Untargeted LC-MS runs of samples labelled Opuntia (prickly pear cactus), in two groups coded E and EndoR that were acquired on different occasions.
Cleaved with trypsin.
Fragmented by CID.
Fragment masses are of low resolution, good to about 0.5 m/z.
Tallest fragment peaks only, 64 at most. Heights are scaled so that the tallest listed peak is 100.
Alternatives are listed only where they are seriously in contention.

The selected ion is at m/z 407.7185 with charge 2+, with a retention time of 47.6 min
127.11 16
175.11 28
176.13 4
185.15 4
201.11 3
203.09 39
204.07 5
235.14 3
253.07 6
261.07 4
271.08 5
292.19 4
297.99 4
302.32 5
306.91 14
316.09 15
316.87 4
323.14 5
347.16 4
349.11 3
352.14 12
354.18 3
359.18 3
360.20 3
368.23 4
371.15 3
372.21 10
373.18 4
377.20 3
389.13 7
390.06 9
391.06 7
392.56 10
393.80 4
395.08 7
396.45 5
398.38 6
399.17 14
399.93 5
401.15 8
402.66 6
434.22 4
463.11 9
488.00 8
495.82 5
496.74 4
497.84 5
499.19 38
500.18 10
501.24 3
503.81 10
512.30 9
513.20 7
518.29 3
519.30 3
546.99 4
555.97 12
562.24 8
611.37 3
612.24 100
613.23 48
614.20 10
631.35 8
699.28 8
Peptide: AMLFVHP
Confidence in the match: 99%
Modifications: none; Molecular formula: C39H59N9O8S; Theoretical neutral mass: 813.4207 Da; Precursor error: +2.1 ppm; Intensity explained: 55%; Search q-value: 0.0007; Precursor neutral mass: 813.422 Da; Stretches of unproven order: none
Matched peaks: y2 at 253.07; y3 at 352.14; y4 at 499.19; y5 at 612.24; y5^2+ at 306.91; y6^2+ at 372.21; b2 at 203.09; b3 at 316.09; b4 at 463.11; b5 at 562.24; b6 at 699.28; a2 at 175.11; y4 isotope at 500.18; y5 isotope at 613.23